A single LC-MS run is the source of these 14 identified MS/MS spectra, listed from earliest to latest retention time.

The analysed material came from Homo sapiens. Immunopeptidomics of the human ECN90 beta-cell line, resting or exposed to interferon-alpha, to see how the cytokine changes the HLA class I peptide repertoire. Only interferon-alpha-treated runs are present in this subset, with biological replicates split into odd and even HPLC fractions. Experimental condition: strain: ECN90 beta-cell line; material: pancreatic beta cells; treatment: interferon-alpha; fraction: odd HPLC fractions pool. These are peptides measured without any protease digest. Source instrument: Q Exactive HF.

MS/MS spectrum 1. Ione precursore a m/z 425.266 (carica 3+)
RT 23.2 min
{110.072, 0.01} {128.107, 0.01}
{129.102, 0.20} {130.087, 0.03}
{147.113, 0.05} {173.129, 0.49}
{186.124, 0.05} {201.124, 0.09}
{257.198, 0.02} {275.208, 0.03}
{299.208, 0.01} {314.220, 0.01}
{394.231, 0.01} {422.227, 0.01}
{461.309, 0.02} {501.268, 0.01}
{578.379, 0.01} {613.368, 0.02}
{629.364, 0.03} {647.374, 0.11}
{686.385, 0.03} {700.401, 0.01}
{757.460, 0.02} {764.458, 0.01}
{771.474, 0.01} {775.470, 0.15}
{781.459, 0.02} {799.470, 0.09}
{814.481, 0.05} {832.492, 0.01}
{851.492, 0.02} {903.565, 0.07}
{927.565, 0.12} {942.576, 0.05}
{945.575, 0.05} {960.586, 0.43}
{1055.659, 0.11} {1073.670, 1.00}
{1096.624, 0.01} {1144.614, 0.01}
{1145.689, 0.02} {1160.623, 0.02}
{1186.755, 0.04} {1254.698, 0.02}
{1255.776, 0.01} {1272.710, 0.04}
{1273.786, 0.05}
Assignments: 147.113 y1 +K, 275.208 y2 +K, 461.309 y4 +SV, 647.374 y6 +GE, 775.470 y7 +K, 903.565 y8 +K, 960.586 y9 +G, 1073.670 y10 +I, 1186.755 y11 +I, 201.124 b2 +SI, 129.102 y1-H2O, 130.087 y1-NH3, 257.198 y2-H2O, 629.364 y6-H2O, 757.460 y7-H2O, 942.576 y9-H2O, 1055.659 y10-H2O, 173.129 a2, 1273.786 prec, 186.124 int GK, 299.208 int IGK, 314.220 int GKK
Possible sequences:
1. SIIGKKGESVKK 99%
Modifications: none; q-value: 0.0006; Source protein: Poly(rC)-binding protein 2 (PCBP2, Q15366)

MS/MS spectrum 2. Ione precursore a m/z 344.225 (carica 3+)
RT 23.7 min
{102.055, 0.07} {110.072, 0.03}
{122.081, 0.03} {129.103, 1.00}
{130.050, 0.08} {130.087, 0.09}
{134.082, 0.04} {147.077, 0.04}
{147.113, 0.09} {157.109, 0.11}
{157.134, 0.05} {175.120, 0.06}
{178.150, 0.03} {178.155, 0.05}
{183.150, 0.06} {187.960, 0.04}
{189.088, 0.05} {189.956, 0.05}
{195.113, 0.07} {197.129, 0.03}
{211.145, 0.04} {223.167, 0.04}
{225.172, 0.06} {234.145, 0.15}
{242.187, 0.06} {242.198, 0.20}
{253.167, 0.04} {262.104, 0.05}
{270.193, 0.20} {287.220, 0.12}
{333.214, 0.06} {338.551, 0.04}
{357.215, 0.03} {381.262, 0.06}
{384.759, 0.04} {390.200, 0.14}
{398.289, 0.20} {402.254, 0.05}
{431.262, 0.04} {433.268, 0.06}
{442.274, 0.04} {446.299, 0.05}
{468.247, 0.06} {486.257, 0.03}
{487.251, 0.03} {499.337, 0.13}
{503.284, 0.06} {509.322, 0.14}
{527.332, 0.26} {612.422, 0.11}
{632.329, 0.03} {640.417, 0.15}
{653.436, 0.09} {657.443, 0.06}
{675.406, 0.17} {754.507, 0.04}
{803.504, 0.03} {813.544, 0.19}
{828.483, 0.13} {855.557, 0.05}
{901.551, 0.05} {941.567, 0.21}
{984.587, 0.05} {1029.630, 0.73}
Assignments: 147.113 y1 +K, 234.145 y2 +S, 333.214 y3 +V, 446.299 y4 +L, 675.406 y6 +TQ, 803.504 y7 +K, 402.254 y7 2+, 129.103 y1-H2O, 130.087 y1-NH3, 211.145 b2-NH3, 338.551 prec-NH3 3+
Possible sequences:
1. KVKTQLVSK 90%
Modifications: none; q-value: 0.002; Source protein: MORC family CW-type zinc finger protein 3 (MORC3, Q14149)
Probable second peptide in the scan: RLKELKDQ (3+, m/z 343.87): 147.077 y1, 262.104 y2, 270.193 b2, 390.200 y3, 398.289 b3, 503.284 y4, 527.332 b4, 632.329 y5, 640.417 b5

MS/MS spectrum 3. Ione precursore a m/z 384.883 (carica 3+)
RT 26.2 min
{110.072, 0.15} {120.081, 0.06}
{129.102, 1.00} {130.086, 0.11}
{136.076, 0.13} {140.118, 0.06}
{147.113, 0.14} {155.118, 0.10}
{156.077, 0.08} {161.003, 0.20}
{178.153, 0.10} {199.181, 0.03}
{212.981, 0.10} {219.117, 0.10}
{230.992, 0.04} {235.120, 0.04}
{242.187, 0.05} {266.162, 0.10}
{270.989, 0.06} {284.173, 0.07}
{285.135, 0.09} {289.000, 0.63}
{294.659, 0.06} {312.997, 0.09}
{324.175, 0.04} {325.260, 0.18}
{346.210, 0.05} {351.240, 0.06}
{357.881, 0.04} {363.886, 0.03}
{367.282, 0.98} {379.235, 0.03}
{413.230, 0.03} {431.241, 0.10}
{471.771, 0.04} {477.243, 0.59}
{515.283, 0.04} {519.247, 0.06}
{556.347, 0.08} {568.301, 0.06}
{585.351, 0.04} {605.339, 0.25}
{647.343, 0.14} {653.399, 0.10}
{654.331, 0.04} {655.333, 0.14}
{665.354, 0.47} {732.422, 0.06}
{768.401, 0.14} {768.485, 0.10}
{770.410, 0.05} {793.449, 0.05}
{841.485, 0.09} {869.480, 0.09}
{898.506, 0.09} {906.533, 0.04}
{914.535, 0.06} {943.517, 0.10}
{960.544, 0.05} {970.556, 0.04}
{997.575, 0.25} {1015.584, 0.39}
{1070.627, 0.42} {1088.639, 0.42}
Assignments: 147.113 y1 +K, 284.173 y2 +H, 431.241 y3 +F, 568.301 y4 +H, 665.354 y5 +P, 793.449 y6 +K, 906.533 y7 +L, 869.480 b7, 129.102 y1-H2O, 130.086 y1-NH3, 266.162 y2-H2O, 413.230 y3-H2O, 219.117 a2, 110.072 H immonium, 120.081 F immonium
Possible sequences:
1. M[Oxidation]VLKPHFHK 99%
Modifications: oxidation on M1; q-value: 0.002; Source protein: Large ribosomal subunit protein eL13 (RPL13, P26373)

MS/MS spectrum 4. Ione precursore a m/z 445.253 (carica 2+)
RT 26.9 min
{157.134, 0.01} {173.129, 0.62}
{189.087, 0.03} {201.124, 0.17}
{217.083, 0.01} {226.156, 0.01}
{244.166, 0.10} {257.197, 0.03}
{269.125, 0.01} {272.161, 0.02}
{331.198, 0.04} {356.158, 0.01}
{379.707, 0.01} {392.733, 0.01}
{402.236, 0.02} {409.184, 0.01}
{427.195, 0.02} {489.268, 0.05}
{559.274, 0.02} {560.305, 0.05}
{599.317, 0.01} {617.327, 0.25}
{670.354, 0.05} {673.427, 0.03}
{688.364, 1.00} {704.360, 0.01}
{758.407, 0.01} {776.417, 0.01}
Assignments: 673.427 y6, 217.083 b2 +SE, 559.274 b5 +DKV, 758.407 b7 +KA, 379.707 b7 2+, 392.733 y7-H2O 2+, 189.087 a2
Possible sequences:
1. SEDKVKAI 90%
Modifications: none; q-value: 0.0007; Source protein: Ran GTPase-activating protein 1 (RANGAP1, P46060)

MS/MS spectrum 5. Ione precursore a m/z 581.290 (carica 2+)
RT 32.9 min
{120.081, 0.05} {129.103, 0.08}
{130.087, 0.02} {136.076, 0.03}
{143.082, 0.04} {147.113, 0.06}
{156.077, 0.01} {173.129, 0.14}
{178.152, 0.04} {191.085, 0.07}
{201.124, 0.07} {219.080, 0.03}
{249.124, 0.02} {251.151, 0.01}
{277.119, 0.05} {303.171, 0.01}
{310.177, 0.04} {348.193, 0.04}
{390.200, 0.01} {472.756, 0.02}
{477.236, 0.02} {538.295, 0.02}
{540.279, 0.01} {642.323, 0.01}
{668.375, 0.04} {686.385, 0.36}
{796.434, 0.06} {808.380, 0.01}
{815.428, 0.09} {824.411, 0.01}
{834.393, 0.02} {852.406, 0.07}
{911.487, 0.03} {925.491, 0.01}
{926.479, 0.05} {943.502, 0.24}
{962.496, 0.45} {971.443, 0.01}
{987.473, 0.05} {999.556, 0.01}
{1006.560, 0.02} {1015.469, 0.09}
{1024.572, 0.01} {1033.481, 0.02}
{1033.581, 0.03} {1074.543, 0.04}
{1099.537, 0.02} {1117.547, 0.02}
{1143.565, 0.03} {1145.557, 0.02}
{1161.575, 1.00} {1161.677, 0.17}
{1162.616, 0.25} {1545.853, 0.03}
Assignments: 147.113 y1 +K, 310.177 y2 +Y, 668.375 y5 +RTT, 796.434 y6 +Q, 943.502 y7 +F, 1074.543 y8 +M, 219.080 b2 +SM, 852.406 b7, 1015.469 b8 +Y, 129.103 y1-H2O, 130.087 y1-NH3, 925.491 y7-H2O, 926.479 y7-NH3, 834.393 b7-H2O, 191.085 a2, 824.411 a7, 987.473 a8, 1161.575 prec, 120.081 F immonium, 136.076 Y immonium
Possible sequences:
1. SMFQRTTYK 99%
Modifications: none; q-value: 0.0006; Source protein: Eukaryotic translation initiation factor 3 subunit L (EIF3L, Q9Y262)
Probable second peptide in the scan: SIFEPAKGGEK (2+, m/z 581.81): 201.124 b2, 348.193 b3, 390.200 y4, 477.236 b4, 686.385 y7, 815.428 y8, 962.496 y9

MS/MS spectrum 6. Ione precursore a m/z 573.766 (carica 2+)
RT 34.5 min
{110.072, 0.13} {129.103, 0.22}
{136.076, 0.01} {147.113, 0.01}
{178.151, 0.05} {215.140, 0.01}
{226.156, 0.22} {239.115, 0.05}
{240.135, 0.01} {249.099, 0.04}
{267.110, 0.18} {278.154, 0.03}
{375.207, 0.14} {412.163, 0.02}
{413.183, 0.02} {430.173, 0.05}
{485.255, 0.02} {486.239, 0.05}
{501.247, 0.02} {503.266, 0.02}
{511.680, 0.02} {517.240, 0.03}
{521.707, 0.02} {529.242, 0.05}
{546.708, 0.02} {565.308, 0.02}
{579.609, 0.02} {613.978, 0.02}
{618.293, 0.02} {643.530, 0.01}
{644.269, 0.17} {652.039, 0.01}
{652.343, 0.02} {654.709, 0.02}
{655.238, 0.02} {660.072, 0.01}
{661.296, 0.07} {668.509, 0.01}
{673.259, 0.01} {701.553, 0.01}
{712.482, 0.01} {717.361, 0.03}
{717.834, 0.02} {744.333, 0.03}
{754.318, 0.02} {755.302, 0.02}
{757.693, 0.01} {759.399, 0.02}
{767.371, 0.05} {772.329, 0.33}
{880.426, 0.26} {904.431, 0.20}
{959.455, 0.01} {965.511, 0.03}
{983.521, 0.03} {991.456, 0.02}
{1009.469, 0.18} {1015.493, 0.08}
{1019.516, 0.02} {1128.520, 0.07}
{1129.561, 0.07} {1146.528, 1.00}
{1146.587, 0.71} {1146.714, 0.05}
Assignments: 278.154 y2 +KM, 375.207 y3 +P, 503.266 y4 +Q, 618.293 y5 +D, 717.361 y6 +V, 880.426 y7 +Y, 1009.469 y8 +E, 267.110 b2 +HE, 430.173 b3 +Y, 529.242 b4 +V, 644.269 b5 +D, 772.329 b6 +Q, 485.255 y4-H2O, 486.239 y4-NH3, 991.456 y8-H2O, 249.099 b2-H2O, 412.163 b3-H2O, 754.318 b6-H2O, 755.302 b6-NH3, 239.115 a2, 501.247 a4, 744.333 a6, 1146.528 prec, 110.072 H immonium, 136.076 Y immonium
Possible sequences:
1. HEYVDQPKM 99%
Modifications: none; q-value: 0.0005; Source protein: Semaphorin-6A (SEMA6A, Q9H2E6)

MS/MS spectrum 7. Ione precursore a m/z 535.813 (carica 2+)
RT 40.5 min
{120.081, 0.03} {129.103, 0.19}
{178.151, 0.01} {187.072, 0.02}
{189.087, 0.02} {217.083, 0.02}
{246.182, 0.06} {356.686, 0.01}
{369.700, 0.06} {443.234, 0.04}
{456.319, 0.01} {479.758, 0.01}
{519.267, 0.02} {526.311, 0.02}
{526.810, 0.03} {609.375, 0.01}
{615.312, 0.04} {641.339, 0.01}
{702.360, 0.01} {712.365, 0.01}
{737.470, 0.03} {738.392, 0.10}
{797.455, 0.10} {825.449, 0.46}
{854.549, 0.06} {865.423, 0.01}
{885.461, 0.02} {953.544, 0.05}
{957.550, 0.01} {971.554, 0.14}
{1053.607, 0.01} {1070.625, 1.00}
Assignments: 246.182 y2 +KV, 456.319 y4 +PL, 854.549 y7 +LRE, 217.083 b2 +SE, 615.312 b5 +LRE, 712.365 b6 +P, 356.686 b6 2+, 825.449 b7 +L, 953.544 b8 +K, 189.087 a2, 797.455 a7, 526.810 prec-H2O 2+, 1070.625 prec
Possible sequences:
1. SELREPLKV 99%
Modifications: none; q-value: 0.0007; Source protein: AP-5 complex subunit beta-1 (AP5B1, Q2VPB7)
Probable second peptide in the scan: GEFPDLHRT (2+, m/z 536.26): 187.072 b2, 526.311 y4, 641.339 y5, 738.392 y6, 885.461 y7

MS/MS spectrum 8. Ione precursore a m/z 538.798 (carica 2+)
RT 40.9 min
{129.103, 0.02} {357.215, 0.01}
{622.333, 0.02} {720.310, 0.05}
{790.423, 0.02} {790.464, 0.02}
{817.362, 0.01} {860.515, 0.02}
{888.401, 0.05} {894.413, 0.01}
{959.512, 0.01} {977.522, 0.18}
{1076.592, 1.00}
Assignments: 860.515 y7, 959.512 b8, 1076.592 prec
Possible sequences:
1. SEMSRVIRV 90%
Modifications: none; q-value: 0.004; Source protein: Kinesin-like protein KIF20B (KIF20B, Q96Q89)

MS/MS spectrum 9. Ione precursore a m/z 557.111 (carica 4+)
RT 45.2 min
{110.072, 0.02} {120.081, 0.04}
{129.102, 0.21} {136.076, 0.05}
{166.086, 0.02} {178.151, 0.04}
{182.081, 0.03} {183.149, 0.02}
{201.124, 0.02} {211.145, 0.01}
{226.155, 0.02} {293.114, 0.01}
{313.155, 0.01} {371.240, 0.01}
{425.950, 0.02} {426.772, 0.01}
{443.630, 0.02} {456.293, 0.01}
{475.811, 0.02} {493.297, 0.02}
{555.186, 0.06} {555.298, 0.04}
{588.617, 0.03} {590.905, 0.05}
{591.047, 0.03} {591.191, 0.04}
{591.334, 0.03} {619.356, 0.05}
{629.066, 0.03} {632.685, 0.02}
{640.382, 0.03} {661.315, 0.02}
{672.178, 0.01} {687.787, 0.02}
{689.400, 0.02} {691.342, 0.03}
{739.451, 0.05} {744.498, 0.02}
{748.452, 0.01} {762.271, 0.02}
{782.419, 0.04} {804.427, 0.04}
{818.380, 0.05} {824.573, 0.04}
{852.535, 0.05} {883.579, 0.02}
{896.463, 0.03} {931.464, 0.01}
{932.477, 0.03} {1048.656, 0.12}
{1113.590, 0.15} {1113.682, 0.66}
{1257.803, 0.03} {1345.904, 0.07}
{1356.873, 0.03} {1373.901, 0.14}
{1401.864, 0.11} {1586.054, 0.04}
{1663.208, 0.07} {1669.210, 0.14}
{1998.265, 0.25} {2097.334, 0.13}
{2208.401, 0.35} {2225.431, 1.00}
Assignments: 166.086 y1 +F, 313.155 y2 +F, 640.382 y5 +KAK, 739.451 y6 +V, 852.535 y7 +I, 426.772 y7 2+, 1048.656 y9 +PV, 1401.864 y12 +PKQ, 629.066 y17 3+, 1998.265 y18 +L, 2097.334 y19 +V, 824.573 b8, 1373.901 b13, 1586.054 b15 +IV, 211.145 b2-NH3, 1257.803 b12-NH3, 1356.873 b13-NH3, 1345.904 a13, 2225.431 prec, 371.240 int GKGK, 120.081 F immonium
Possible sequences:
1. KVLGKGKLPKQPVIVKAKFF 99%
Modifications: none; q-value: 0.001; Source protein: Large ribosomal subunit protein uL15 (RPL27A, P46776)

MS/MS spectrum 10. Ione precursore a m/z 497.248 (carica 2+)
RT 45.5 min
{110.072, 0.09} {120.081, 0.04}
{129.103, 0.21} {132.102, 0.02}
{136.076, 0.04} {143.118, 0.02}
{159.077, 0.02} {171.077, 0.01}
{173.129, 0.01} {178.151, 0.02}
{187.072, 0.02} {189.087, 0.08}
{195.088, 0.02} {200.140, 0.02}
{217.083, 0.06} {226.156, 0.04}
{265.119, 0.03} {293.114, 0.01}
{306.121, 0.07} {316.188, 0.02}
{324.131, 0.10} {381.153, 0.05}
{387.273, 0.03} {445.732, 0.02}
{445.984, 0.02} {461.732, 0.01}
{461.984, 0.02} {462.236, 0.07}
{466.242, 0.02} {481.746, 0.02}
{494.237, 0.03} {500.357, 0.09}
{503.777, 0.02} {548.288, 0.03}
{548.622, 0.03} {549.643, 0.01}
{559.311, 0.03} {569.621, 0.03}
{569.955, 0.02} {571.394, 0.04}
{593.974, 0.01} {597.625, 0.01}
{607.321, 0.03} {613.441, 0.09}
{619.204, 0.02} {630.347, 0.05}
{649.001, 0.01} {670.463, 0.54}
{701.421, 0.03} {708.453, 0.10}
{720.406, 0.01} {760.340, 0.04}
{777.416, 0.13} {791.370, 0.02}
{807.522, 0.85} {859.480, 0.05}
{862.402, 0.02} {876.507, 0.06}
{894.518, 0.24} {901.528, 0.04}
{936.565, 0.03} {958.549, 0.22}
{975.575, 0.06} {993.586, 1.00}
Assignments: 132.102 y1 +L, 316.188 y3 +PS, 559.311 y5 +KD, 630.347 y6 +A, 777.416 y7 +F, 217.083 b2 +SE, 862.402 b8, 189.087 a2, 120.081 F immonium
Possible sequences:
1. SEFAKDPSL 90%
Modifications: none; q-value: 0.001; Source protein: Protein regulator of cytokinesis 1 (PRC1, O43663)
Probable second peptide in the scan: GEHGLIIRV (2+, m/z 497.30): 187.072 b2, 324.131 b3, 381.153 b4, 387.273 y3, 494.237 b5, 500.357 y4, 607.321 b6, 613.441 y5, 670.463 y6, 720.406 b7, 807.522 y7, 876.507 b8, 936.565 y8

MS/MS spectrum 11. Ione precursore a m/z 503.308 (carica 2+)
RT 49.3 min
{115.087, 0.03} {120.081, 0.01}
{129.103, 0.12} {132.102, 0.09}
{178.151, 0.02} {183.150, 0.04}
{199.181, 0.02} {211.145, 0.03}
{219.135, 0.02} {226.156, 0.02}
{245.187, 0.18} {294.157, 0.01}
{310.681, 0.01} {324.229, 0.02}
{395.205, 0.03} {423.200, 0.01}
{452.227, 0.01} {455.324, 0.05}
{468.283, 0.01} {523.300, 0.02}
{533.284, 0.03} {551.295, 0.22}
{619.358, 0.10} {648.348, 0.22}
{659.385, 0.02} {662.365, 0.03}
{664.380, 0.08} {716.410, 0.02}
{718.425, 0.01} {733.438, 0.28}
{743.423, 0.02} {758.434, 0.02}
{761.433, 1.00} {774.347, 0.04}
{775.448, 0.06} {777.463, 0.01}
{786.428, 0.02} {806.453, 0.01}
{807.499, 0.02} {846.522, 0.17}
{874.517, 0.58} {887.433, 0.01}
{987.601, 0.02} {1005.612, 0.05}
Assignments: 132.102 y1 +I, 245.187 y2 +L, 455.324 y4 +PI, 395.205 b3 +KEH, 452.227 b4 +G, 551.295 b5 +V, 648.348 b6 +P, 761.433 b7 +I, 874.517 b8 +L, 533.284 b5-H2O, 743.423 b7-H2O, 523.300 a5, 733.438 a7, 846.522 a8, 1005.612 prec, 183.150 int PI-CO, 211.145 int PI, 294.157 int HGV, 324.229 int PIL, 423.200 int EHGV
Possible sequences:
1. KEHGVPILI 99%
Modifications: none; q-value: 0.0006; Source protein: Golgi-associated PDZ and coiled-coil motif-containing protein (GOPC, Q9HD26)

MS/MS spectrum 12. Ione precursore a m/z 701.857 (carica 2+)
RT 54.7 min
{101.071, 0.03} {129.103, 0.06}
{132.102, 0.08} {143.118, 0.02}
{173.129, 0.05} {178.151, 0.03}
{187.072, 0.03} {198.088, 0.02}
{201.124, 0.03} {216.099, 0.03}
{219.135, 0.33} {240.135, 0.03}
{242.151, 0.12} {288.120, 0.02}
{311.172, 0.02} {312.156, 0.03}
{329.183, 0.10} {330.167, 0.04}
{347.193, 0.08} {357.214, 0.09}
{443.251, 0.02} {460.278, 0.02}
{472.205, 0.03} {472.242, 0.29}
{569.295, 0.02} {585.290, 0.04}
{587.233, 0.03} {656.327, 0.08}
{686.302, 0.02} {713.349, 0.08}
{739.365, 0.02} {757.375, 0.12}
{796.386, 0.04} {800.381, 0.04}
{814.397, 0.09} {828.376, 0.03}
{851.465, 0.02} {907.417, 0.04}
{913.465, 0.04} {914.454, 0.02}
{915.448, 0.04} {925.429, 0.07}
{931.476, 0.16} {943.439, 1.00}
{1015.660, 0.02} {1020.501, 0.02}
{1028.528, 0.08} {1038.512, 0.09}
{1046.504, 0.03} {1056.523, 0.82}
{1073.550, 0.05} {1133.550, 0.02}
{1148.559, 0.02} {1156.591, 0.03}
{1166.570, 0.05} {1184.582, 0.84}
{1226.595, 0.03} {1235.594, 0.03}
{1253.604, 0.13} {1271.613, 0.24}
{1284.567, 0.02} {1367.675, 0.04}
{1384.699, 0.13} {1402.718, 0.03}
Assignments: 132.102 y1 +L, 219.135 y2 +S, 347.193 y3 +Q, 460.278 y4 +L, 931.476 y9, 1046.504 y10 +D, 357.214 b3 +KEV, 472.242 b4 +D, 569.295 b5 +P, 656.327 b6 +S, 757.375 b7 +T, 814.397 b8 +G, 943.439 b9 +E, 1056.523 b10 +L, 1184.582 b11 +Q, 1271.613 b12 +S, 201.124 y2-H2O, 329.183 y3-H2O, 330.167 y3-NH3, 443.251 y4-NH3, 913.465 y9-H2O, 914.454 y9-NH3, 240.135 b2-H2O, 739.365 b7-H2O, 796.386 b8-H2O, 925.429 b9-H2O, 1038.512 b10-H2O, 1166.570 b11-H2O, 1253.604 b12-H2O, 915.448 a9, 1028.528 a10, 1156.591 a11, 1402.718 prec, 187.072 int GE, 198.088 int QS-H2O, 216.099 int QS, 242.151 int LQ, 288.120 int TGE, 312.156 int VDP, 472.205 int PSTGE, 585.290 int PSTGEL, 101.071 Q immonium
Possible sequences:
1. KEVDPSTGELQSL 99%
Modifications: none; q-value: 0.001; Source protein: Sequestosome-1 (SQSTM1, Q13501)

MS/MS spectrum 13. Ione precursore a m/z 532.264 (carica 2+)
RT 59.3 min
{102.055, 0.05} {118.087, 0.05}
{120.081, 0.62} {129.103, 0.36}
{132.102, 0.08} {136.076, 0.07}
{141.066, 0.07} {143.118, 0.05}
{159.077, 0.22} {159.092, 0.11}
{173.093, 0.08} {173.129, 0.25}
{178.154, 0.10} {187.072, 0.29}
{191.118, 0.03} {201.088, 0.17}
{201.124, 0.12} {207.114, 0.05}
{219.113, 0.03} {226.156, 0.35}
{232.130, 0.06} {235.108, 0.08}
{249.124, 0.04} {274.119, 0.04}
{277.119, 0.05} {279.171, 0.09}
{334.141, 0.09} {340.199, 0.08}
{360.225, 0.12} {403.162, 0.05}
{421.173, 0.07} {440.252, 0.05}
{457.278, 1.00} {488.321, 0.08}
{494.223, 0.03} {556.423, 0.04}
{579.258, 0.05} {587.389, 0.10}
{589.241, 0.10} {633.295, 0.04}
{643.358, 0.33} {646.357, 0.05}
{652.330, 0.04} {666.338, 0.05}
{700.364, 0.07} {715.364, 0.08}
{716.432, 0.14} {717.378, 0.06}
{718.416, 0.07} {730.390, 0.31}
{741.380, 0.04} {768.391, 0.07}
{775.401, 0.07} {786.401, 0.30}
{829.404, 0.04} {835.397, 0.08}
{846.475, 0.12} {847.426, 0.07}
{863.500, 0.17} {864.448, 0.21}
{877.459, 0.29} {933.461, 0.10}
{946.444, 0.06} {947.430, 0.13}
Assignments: 118.087 y1 +V, 232.130 y2 +N, 360.225 y3 +K, 457.278 y4 +P, 643.358 y5 +W, 730.390 y6 +S, 877.459 y7 +F, 187.072 b2 +GE, 334.141 b3 +F, 421.173 b4 +S, 946.444 b8, 440.252 y4-NH3, 403.162 b4-H2O, 589.241 b5-H2O, 159.077 a2, 207.114 int FS-CO, 226.156 int PK, 235.108 int FS, 249.124 int EF-CO, 274.119 int SW, 277.119 int EF, 340.199 int PKN, 102.055 E immonium, 120.081 F immonium, 159.092 W immonium
Possible sequences:
1. GEFSWPKNV 99%
Modifications: none; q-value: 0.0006; Source protein: Parafibromin (CDC73, Q6P1J9)
Probable second peptide in the scan: AEFEVVRTI (2+, m/z 532.29): 132.102 y1, 201.088 b2, 488.321 y4, 587.389 y5, 716.432 y6, 863.500 y7

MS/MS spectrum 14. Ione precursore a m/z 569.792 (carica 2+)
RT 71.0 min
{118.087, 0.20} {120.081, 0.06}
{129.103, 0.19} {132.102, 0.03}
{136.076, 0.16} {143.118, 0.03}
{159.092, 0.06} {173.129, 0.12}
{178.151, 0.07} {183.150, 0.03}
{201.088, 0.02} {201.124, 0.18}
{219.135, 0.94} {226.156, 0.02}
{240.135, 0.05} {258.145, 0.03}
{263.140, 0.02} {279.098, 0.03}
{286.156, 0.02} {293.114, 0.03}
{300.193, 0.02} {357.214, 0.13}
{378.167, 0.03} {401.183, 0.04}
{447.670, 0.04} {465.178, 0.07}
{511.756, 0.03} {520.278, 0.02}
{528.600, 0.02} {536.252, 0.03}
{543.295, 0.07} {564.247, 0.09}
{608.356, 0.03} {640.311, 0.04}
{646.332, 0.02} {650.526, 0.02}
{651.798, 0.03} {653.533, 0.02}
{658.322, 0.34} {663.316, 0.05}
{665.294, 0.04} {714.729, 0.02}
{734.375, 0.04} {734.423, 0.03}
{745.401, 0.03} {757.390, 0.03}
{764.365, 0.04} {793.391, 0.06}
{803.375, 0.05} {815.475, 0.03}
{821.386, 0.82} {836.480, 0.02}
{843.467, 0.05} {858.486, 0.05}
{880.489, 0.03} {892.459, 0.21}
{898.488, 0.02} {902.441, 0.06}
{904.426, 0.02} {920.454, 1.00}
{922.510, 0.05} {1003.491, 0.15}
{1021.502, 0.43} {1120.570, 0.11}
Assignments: 118.087 y1 +V, 219.135 y2 +T, 258.145 b2 +KE, 357.214 b3 +V, 543.295 b4 +W, 658.322 b5 +D, 821.386 b6 +Y, 920.454 b7 +V, 1021.502 b8 +T, 201.124 y2-H2O, 300.193 y3-H2O, 764.365 y6-H2O, 240.135 b2-H2O, 640.311 b5-H2O, 803.375 b6-H2O, 902.441 b7-H2O, 1003.491 b8-H2O, 793.391 a6, 892.459 a7, 263.140 int YV, 279.098 int DY, 286.156 int VW, 378.167 int DYV, 401.183 int VWD, 465.178 int WDY, 564.247 int VWDY, 136.076 Y immonium, 159.092 W immonium
Possible sequences:
1. KEVWDYVTV 99%
Modifications: none; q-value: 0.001; Source protein: Retinoid-inducible serine carboxypeptidase (SCPEP1, Q9HB40)